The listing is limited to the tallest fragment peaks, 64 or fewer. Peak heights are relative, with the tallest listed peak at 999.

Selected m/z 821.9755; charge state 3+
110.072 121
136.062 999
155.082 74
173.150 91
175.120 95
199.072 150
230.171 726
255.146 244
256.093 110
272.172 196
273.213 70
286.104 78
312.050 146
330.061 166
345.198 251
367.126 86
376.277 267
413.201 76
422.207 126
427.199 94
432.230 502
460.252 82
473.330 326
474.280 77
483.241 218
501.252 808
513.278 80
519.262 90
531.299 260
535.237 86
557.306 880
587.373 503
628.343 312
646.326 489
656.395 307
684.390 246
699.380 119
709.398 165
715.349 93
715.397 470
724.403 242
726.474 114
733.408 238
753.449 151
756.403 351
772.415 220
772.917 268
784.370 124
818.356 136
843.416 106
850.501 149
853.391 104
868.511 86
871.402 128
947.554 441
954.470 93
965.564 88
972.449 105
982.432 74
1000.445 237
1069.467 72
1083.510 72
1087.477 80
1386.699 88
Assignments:
- 175.120: y1
- 272.172: y2
- 460.252: y4
- 557.306: y5
- 628.343: y6
- 699.380: y7
- 756.403: y8
- 432.230: b2
- 531.299: b3
- 646.326: b4
- 255.146: y2-NH3
- 954.470: y10-H2O
- 1083.510: y11-H2O
- 715.349: b5-H3PO4
- 230.171: whole tag
Proposed sequence: [TMT6plex]-SDVDS[Phospho]S[Phospho]S[Phospho]ESESEGAAPSTPR 0.15; [TMT6plex]-SDVDS[Phospho]S[Phospho]SES[Phospho]ESEGAAPSTPR 0.15; [TMT6plex]-SDVDS[Phospho]S[Phospho]SESES[Phospho]EGAAPSTPR 0.10; [TMT6plex]-SDVDS[Phospho]SSES[Phospho]ES[Phospho]EGAAPSTPR 0.10
Localization is not certain.
Precursor neutral mass: 2462.905 Da

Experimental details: The biological source of the sample is Mus musculus. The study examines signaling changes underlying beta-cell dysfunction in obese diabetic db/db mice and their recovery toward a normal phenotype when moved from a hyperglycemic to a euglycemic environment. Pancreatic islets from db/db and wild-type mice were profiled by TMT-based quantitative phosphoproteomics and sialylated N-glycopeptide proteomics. Recorded for this sample: strain: C57BL/6J; material: pancreatic islets.